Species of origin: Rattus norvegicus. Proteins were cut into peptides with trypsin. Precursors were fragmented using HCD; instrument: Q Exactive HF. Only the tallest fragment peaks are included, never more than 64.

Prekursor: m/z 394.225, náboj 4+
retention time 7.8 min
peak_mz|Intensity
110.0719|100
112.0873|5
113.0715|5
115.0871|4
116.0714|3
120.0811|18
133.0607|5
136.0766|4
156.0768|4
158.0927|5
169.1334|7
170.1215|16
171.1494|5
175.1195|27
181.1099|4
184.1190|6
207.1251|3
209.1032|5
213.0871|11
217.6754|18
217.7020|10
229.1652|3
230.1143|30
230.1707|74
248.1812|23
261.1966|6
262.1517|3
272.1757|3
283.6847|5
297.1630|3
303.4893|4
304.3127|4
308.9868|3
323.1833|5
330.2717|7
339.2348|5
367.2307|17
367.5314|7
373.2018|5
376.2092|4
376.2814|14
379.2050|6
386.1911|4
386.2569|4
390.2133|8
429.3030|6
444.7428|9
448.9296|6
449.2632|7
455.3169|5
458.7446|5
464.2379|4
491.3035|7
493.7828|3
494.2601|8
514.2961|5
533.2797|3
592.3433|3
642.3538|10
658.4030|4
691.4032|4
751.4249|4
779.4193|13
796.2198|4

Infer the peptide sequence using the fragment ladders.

The precursor has m/z 394.225 and charge 4+, which gives a neutral mass of 1572.871 Da.

The y ladder begins at 19.018 (water plus a proton) and is read from the C-terminus:
y1 133.0607: +114.0429 = N
y2 230.1143: +97.0536 = P
y4 658.4030: +428.2887 = a gap that may be A + K(+229.16) (this step gives no order)
The gap from the last y ion to the whole peptide (MH+) is 915.48, which corresponds to an unassigned stretch

b ladder as read from the N-terminus, with a proton (1.007) as the base:
b1 367.2307: +366.2234 = H with the terminal +229.16
b2 514.2961: +147.0654 = F
b3 642.3538: +128.0577 = Q
b4 779.4193: +137.0655 = H

Between the cleavages of b 779.4193 and y 658.4030, by the precursor mass: 137.06 = H

That gives [TMT6plex]-HFQHH[428.2887]PN; these steps do not settle the rest.

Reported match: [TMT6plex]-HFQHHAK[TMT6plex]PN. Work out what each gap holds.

Gap 428.2887 -> AK[TMT6plex] (428.295)
Total: 1572.868 Da calculated, 1572.871 Da from the precursor.

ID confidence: 99%
Explained peaks: H immonium = 110.0719 | intact tag = 230.1707 | y2+ = 230.1143 | F immonium = 120.0811 | b1+ = 367.2307 | b4+ = 779.4193 | y2-NH3+ = 213.0871 | b3+ = 642.3538 | b4++ = 390.2133 | b6++ = 494.2601 | b7+++ iso1 = 449.2632 | b1++ = 184.1190 | b7+++ = 448.9296 | int. AK[TMT6plex] = 429.3030 | b5++ = 458.7446 | a1+ = 339.2348 | int. HA = 209.1032 | int. K[TMT6plex]P = 455.3169 | b2+ = 514.2961 | y1+ = 133.0607 | y4+ = 658.4030 | a4+ = 751.4249 | int. HA-CO = 181.1099